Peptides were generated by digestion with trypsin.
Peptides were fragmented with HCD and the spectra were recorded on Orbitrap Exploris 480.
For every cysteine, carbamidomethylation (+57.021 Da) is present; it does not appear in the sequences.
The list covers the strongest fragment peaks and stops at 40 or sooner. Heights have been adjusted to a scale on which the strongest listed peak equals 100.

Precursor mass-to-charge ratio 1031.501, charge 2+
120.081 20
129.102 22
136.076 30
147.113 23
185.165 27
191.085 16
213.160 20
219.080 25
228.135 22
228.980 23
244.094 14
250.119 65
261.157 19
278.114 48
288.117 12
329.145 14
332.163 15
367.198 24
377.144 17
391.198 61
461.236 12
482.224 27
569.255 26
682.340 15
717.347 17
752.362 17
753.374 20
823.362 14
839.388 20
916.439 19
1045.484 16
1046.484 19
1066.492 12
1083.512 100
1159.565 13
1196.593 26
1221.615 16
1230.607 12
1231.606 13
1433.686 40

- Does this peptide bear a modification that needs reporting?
  None.

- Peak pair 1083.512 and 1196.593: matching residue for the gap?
  The spacing of 113.081 matches leucine or isoleucine (L/I), whose residue mass is 113.084.

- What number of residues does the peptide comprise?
  18 residues in total.

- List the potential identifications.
  NYLFNDVLPFSGSFAENK, probability 99%

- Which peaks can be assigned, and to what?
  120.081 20 immonium F
129.102 22 y1-H2O
136.076 30 immonium Y
147.113 23 y1
185.165 27 int VL-CO
191.085 16 ?
213.160 20 int VL
219.080 25 ?
228.135 22 ?
228.980 23 ?
244.094 14 int EN
250.119 65 a2
261.157 19 y2
278.114 48 b2
288.117 12 ?
329.145 14 int NDV
332.163 15 int PFS
367.198 24 ?
377.144 17 int FND
391.198 61 b3
461.236 12 y4
482.224 27 ?
569.255 26 ?
682.340 15 ?
717.347 17 ?
752.362 17 y7
753.374 20 ?
823.362 14 ?
839.388 20 y8
916.439 19 ?
1045.484 16 ?
1046.484 19 ?
1066.492 12 y10-NH3
1083.512 100 y10
1159.565 13 ?
1196.593 26 y11
1221.615 16 ?
1230.607 12 ?
1231.606 13 ?
1433.686 40 ?